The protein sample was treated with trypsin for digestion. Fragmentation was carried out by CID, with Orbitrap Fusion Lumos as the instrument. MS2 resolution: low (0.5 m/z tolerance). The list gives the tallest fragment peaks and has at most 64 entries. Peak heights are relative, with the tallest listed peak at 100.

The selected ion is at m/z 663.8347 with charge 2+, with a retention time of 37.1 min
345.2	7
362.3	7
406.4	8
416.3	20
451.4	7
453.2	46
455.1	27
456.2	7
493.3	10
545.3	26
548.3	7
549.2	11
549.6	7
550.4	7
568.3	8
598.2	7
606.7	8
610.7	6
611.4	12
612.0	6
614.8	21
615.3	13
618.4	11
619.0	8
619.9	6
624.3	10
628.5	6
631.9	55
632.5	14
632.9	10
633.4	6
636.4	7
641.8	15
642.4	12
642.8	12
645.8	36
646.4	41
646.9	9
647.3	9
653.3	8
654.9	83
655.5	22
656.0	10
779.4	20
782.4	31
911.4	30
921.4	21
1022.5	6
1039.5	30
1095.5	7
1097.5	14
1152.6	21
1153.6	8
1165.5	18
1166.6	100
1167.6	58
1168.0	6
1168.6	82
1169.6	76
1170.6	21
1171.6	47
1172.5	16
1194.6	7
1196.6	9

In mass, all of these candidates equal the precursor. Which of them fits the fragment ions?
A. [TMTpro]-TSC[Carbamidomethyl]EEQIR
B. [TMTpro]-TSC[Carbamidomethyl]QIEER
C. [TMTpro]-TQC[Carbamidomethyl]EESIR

It is A, [TMTpro]-TSC[Carbamidomethyl]EEQIR.

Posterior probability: 0.99
Annotation: y3 = 416.3; y4 = 545.3; y7 = 921.4; b1 = 406.4; b2 = 493.3; b3 = 653.3; b4 = 782.4; b5 = 911.4; b6 = 1039.5; b7 = 1152.6; b6-17 = 1022.5; precursor-18^2+ = 654.9; b7 M+1 = 1153.6